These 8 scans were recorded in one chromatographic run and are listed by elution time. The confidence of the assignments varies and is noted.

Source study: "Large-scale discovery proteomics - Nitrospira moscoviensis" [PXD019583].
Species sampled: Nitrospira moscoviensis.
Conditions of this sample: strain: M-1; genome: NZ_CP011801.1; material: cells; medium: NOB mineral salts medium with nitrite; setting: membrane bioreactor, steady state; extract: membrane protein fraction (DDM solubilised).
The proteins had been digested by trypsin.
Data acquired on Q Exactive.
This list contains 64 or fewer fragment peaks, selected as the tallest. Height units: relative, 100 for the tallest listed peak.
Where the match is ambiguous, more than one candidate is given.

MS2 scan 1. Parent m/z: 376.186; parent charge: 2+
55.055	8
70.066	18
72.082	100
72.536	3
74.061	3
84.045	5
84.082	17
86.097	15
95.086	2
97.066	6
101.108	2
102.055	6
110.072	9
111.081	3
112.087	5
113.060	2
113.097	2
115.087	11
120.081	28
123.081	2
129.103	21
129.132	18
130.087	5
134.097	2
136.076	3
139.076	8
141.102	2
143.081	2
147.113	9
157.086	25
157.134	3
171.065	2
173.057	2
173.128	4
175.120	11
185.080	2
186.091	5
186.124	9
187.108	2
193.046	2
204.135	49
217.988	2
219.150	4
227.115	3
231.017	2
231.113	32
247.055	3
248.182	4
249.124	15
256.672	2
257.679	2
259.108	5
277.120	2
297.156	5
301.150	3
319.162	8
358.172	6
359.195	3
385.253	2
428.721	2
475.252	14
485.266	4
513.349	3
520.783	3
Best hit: EFVGDGK (45%)
Peaks accounted for: {"Imm-V": 72.082, "Imm-E-H2O": 84.045, "Imm-K-NH3": 84.082, "Imm-K": 101.108, "a1": 102.055, "Imm-F": 120.081, "y1-H2O": 129.103, "y1-NH3": 130.087, "y1": 147.113, "int. GD": 173.057, "y2-H2O": 186.124, "y2-NH3": 187.108, "y2": 204.135, "a2": 249.124, "b2-H2O": 259.108, "b2": 277.120, "y3-H2O": 301.150, "y3": 319.162, "b3-H2O": 358.172, "y5": 475.252}

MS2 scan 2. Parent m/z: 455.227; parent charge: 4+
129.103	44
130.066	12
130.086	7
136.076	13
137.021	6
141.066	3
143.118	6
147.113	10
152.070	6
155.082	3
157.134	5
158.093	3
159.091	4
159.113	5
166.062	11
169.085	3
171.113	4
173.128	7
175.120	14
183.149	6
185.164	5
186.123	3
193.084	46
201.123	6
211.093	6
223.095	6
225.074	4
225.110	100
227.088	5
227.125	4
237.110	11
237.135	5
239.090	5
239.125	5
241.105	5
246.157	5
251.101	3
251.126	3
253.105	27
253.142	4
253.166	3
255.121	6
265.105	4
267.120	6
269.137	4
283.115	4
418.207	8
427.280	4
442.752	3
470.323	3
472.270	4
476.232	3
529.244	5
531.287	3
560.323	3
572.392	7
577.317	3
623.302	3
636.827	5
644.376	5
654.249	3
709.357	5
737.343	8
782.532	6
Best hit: unassigned

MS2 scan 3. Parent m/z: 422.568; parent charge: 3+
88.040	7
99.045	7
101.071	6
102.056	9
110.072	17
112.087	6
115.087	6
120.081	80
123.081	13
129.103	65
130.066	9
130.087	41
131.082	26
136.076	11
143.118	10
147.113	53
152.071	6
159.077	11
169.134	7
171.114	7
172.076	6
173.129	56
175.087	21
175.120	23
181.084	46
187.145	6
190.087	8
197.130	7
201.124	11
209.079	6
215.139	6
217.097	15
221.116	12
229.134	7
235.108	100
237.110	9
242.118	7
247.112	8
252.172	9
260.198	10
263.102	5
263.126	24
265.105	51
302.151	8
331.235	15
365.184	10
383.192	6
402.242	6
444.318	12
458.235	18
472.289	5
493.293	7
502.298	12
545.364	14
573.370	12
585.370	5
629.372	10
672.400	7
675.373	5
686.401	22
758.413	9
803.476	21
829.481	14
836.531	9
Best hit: DFSISIRGSGVK (45%)
Peaks accounted for: {"a1": 88.040, "Imm-R-NH3": 112.087, "Imm-F": 120.081, "y1-H2O": 129.103, "y1-NH3": 130.087, "y1": 147.113, "a2": 235.108, "b2": 263.102, "y8++": 402.242, "y10-H2O++": 493.293, "y10++": 502.298, "y8": 803.476}

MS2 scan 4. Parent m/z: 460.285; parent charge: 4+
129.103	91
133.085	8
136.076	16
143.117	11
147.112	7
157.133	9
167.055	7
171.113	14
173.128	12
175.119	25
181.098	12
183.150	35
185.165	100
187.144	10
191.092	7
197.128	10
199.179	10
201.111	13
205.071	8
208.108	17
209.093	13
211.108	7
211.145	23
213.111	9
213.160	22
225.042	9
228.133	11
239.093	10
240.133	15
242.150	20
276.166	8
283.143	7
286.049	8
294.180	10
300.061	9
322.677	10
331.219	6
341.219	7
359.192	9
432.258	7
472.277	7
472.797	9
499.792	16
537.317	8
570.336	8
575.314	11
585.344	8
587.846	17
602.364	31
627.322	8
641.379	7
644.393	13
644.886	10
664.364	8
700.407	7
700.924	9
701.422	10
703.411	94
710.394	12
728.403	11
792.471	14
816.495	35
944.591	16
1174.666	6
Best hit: no peptide assigned

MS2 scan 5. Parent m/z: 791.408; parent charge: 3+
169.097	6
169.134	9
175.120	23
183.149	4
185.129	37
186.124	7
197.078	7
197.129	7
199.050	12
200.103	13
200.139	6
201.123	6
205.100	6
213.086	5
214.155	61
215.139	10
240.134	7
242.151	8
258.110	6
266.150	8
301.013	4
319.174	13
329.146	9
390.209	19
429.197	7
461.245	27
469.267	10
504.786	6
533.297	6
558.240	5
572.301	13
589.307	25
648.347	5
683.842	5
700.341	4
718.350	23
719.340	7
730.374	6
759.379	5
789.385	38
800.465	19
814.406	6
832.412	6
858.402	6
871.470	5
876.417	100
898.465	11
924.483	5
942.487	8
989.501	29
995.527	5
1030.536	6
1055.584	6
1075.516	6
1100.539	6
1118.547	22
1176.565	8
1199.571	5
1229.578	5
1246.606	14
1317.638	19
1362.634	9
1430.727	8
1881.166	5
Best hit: unassigned

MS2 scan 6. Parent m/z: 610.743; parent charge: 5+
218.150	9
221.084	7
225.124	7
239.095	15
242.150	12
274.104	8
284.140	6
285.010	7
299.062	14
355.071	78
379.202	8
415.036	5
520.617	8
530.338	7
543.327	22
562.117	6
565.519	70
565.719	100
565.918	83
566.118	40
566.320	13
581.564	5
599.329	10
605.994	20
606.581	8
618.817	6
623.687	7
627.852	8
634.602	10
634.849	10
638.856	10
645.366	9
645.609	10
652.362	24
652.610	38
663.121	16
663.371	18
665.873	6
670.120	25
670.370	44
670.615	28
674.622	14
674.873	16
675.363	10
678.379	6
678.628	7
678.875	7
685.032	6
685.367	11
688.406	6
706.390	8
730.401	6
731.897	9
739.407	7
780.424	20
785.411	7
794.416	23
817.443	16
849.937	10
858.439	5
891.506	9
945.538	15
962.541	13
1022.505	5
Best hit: unidentified

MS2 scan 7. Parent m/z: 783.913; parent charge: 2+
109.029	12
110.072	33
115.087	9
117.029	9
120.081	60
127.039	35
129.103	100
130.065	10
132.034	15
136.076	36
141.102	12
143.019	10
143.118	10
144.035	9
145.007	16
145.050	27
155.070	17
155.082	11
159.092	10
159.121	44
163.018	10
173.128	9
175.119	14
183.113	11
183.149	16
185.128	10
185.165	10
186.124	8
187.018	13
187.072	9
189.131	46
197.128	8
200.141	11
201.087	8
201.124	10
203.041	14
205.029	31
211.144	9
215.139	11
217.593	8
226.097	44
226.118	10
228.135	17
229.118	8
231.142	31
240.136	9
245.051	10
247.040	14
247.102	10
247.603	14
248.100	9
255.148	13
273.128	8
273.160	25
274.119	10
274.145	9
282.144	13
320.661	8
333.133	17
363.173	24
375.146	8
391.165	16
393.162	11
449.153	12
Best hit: unassigned

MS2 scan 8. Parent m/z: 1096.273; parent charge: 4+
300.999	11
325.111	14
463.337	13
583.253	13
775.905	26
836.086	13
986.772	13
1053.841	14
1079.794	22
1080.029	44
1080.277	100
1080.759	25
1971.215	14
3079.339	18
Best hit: unassigned